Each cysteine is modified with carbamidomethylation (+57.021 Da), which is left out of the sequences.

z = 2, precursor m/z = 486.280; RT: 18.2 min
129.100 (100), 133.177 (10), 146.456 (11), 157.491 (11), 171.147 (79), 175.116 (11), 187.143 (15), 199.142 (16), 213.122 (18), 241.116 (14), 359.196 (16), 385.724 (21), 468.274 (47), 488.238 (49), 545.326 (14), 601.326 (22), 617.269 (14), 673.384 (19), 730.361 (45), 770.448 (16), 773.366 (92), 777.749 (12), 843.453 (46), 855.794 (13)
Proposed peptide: KLEIEPSR - secure, 99%
Chemical formula: C42H74N12O14
Calculated mass: 970.5447 Da
Backbone bonds with an ion: 6 of 7
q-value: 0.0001
Observed mass: 970.545 Da
Residues whose order the peaks leave open: P6-S7
Assignments:
175.116: y(1)
359.196: y(3)
488.238: y(4)
601.326: y(5)
730.361: y(6)
843.453: y(7)

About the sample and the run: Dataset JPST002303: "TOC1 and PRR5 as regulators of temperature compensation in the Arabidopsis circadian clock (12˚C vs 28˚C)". organism=Arabidopsis thaliana. Protein cleavage by trypsin. These are HCD spectra acquired on Orbitrap Exploris 480.